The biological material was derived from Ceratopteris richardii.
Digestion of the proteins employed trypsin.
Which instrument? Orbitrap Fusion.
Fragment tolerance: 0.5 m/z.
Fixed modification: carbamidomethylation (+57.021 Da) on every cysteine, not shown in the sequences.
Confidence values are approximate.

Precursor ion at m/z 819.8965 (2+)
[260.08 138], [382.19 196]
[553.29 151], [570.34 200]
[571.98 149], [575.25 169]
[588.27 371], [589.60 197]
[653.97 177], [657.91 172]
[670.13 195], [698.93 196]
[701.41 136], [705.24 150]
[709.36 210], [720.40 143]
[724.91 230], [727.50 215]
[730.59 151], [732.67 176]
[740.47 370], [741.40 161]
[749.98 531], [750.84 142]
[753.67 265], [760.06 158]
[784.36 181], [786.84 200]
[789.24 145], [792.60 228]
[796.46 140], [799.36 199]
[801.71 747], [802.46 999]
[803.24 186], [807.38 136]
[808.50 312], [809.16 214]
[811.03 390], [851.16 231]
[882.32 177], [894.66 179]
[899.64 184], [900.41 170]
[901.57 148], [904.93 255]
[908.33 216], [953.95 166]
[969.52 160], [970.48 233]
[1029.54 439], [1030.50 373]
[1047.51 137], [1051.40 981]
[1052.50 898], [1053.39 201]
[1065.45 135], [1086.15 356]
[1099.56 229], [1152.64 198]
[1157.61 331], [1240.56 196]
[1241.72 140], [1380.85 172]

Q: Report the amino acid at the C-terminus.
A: F, that is, phenylalanine.

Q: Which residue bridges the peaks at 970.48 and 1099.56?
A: A difference of 129.08 is observed; it matches glutamate (E), residue mass 129.04.

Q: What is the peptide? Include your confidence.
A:
1. NVSVSTPTLAEWMGF	0.99

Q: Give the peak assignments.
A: 740.47: y6; 1051.40: y9 +PTL; 1152.64: y10 +T; 588.27: b6; 970.48: b10; 1099.56: b11 +E; 382.19: b4-18; 570.34: b6-18; 811.03: precursor-18^2+; 741.40: y6 13C

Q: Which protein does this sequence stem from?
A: Isochorismatase-like domain-containing protein (KP509_23G006800, A0A8T2RWX4), residues 190 to 204.

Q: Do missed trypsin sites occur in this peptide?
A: None were missed.

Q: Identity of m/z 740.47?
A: The annotation at m/z 740.47 is y6, which stands for the last 6 residues (AEWMGF), charge 1+.

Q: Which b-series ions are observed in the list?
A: b6, b10 and b11.